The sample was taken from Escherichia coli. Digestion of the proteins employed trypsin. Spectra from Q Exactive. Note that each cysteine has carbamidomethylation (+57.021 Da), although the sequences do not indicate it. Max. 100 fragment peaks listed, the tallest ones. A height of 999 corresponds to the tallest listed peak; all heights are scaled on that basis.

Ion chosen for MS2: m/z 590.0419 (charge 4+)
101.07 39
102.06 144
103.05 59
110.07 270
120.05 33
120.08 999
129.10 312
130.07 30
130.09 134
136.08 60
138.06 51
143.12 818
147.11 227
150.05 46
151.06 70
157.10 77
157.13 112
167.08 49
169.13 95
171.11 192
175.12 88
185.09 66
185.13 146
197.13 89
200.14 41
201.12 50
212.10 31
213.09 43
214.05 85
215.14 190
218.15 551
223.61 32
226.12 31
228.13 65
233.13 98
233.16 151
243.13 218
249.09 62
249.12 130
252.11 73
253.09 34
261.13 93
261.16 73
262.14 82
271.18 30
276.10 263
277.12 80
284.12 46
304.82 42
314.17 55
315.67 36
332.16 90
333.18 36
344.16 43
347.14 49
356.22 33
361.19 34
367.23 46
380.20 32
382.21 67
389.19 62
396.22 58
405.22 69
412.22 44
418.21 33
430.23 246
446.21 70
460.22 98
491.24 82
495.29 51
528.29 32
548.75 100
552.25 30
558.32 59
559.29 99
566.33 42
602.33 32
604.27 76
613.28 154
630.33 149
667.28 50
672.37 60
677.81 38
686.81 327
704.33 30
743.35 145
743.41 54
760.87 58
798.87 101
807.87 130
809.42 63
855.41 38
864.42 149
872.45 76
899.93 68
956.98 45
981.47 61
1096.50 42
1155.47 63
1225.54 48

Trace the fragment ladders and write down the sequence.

Given a precursor m/z of 590.0419 and a charge of 4+, the neutral mass equals 2356.138 Da.

y ladder from the C-terminus, baseline water + proton = 19.018:
y1 147.11: +128.09 = K
y2 218.15: +71.04 = A
y3 333.18: +115.03 = D
y4 430.23: +97.05 = P
y5 558.32: +128.09 = K
y6 672.37: +114.05 = N
y7 809.42: +137.05 = H
y9 981.47: +172.05 = a gap that may be D + G (this step gives no order)
y10 1096.50: +115.03 = D
y11 1225.54: +129.04 = E
Last y ion to whole peptide (MH+): 1131.61 = an open gap

b ladder, read from the N-terminal end, beginning with a proton (1.007):
b2 171.11: +170.10 = a gap that may be A + V, or G + L/I (this step gives no order)
b3 228.13: +57.02 = G
b5 446.21: +218.08 = a gap that may be A + M(+15.99), or M + S (this step gives no order)
b6 559.29: +113.08 = L/I
b7 630.33: +71.04 = A
b8 743.41: +113.08 = L/I
b9 872.45: +129.04 = E

b 872.45 plus y 1225.54 differs from the neutral mass plus two protons by 260.16 = a gap that may be F + L/I (this step gives no order)

What the steps support is [170.10 Da]G[218.08 Da]LALE[260.16 Da]ED[172.05 Da]HNKPDAK; they leave the rest open. Leu and Ile weigh the same, so both are written L.

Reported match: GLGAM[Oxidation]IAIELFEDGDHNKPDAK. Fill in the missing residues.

170.10 = GL (calculated 170.106)
218.08 = AM[Oxidation] (calculated 218.073)
260.16 = LF (calculated 260.152)
172.05 = GD (calculated 172.048)
Peptide mass: 2356.137 Da (calculated).

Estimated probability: 99%
Ion assignments: imm F = 120.08; a2 = 143.12; y2 = 218.15; y12(2+) = 686.81; y1-18 = 129.10; imm H = 110.07; internal GAM[Oxidation] = 276.10; y4 = 430.23; y1 = 147.11; internal IE = 243.13; b2 = 171.11; internal IE-28 = 215.14; y11(2+) = 613.28; internal LF-28 = 233.16; b7 = 630.33; y15(2+) = 864.42; internal IA = 185.13; y13(2+) = 743.35; imm E = 102.06; y1-17 = 130.09; internal FE-28 = 249.12; y14(2+) = 807.87; internal IA-28 = 157.13; y14-18(2+) = 798.87; y10(2+) = 548.75; b6 = 559.29; internal M[Oxidation]I-28 = 233.13; internal M[Oxidation]I = 261.13; internal AM[Oxidation]I = 332.16; y9(2+) = 491.24; internal FE = 277.12; b9 = 872.45; y11-18(2+) = 604.27; internal LF = 261.16; internal HN = 252.11; b5 = 446.21; y7(2+) = 405.22; y16(2+) = 899.93; b5-64 = 382.21; internal PD-28 = 185.09; b3 = 228.13; y7 = 809.42; internal LGAM[Oxidation] = 389.19; y9 = 981.47; y6 = 672.37; y5 = 558.32; internal AIE = 314.17; b8 = 743.41; b6-64 = 495.29; y2-17 = 201.12; y11 = 1225.54; internal PDA = 284.12; y4-18 = 412.22; internal PD = 213.09; y10 = 1096.50; b7-64 = 566.33; a3 = 200.14; y12-18(2+) = 677.81; y15-18(2+) = 855.41; y3 = 333.18; internal DH = 253.09; internal IEL = 356.22; a5 = 418.21; internal HNK = 380.20; a7 = 602.33